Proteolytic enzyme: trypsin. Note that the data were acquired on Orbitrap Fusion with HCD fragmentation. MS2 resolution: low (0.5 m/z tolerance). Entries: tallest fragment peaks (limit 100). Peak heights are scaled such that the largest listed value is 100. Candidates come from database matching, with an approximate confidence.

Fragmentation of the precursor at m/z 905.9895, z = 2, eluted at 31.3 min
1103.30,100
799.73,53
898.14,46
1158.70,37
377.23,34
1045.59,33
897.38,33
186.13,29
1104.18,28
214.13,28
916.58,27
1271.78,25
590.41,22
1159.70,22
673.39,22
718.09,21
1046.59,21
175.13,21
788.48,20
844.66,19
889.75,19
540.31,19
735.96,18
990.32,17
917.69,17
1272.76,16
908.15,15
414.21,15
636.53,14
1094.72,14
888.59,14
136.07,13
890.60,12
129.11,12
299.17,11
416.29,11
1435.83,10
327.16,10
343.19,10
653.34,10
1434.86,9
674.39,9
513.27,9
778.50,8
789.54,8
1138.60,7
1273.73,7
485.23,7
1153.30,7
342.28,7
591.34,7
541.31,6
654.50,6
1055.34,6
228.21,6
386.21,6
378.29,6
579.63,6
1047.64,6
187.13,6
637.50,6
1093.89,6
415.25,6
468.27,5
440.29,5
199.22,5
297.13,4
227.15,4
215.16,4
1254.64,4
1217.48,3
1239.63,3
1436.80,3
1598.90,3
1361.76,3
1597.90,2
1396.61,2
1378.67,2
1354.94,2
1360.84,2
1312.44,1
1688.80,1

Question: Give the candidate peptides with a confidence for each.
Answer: NVYYLLEKDKEIQR, confident

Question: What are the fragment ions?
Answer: 136.07 immonium Y; 175.13 y_1; 186.13 a_2; 214.13 b_2; 377.23 b_3; 378.29 b_3 13C; 416.29 y_3; 540.31 b_4; 541.31 b_4 13C; 636.53 y_10++; 653.34 b_5; 673.39 y_5; 674.39 y_5 13C; 718.09 y_11++; 788.48 y_6; 789.54 y_6 13C; 799.73 y_12++; 897.38 precursor-H2O++; 916.58 y_7; 917.69 y_7 13C; 1045.59 y_8; 1046.59 y_8 13C; 1138.60 b_9; 1158.70 y_9; 1159.70 y_9 13C; 1271.78 y_10; 1272.76 y_10 13C; 1378.67 b_11-NH3; 1434.86 y_11; 1435.83 y_11 13C; 1597.90 y_12

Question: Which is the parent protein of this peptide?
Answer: Centrosomal protein of 55 kDa (Cep55, Q8BT07), residues 73 to 86.

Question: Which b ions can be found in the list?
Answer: b2, b3, b4, b5 and b9.

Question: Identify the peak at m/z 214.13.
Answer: The ion at m/z 214.13 is b_2, corresponding to the first 2 residues (NV), charge 1+.